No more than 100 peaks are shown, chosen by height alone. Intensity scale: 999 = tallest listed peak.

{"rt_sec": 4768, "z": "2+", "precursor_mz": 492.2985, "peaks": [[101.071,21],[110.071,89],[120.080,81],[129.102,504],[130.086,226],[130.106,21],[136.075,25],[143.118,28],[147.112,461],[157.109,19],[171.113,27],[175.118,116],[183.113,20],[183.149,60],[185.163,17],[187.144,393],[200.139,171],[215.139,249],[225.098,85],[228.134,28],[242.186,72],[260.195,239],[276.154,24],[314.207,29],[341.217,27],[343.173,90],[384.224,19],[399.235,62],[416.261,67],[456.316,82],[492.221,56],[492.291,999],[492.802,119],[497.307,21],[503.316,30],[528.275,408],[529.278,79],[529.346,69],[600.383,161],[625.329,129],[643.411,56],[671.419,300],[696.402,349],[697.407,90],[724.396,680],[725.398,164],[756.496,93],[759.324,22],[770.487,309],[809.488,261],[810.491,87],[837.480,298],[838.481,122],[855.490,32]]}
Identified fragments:
129.102 y1-H2O
130.086 y1-NH3
130.106 y1-H2O isotope
147.112 y1
242.186 y2-H2O
260.195 y2
399.235 b3
456.316 y4
528.275 b4
529.278 b4 isotope
625.329 b5
696.402 a6
697.407 a6 isotope
724.396 b6
725.398 b6 isotope
809.488 a7
810.491 a7 isotope
837.480 b7
838.481 b7 isotope
Proposed peptide: RIEEPVLK, 99%
Molecular formula: C44H78N12O13 | Calculated monoisotopic mass: 982.5811 Da | Error: +1.3 ppm | Share of listed intensity explained: 52% | Backbone bonds with an ion: 5 of 7 | Source protein: Ribonuclease E (rne, Q9KQG8) | Protein positions: 524-531 | Residues the ladder does not order: R1-E3

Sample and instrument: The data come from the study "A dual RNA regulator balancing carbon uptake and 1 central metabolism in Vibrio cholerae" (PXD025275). Sample source (organism): Vibrio cholerae O1 biovar El Tor str. N16961. Co-immunoprecipitation proteomics to identify proteins binding the small protein VcdP in Vibrio cholerae. Wild-type cells carrying an empty vector control or a SPA-tagged VcdP over-expression plasmid were pulled down with anti-FLAG antibody, in three replicates each. Sample conditions: material: cell lysate immunoprecipitate; genotype: wild type with SPA-tagged vcdP over-expression plasmid; treatment: anti-FLAG pull-down; medium: LB; time: mid-log phase. enzyme=trypsin. Precursors were fragmented using HCD; instrument: Q Exactive Plus.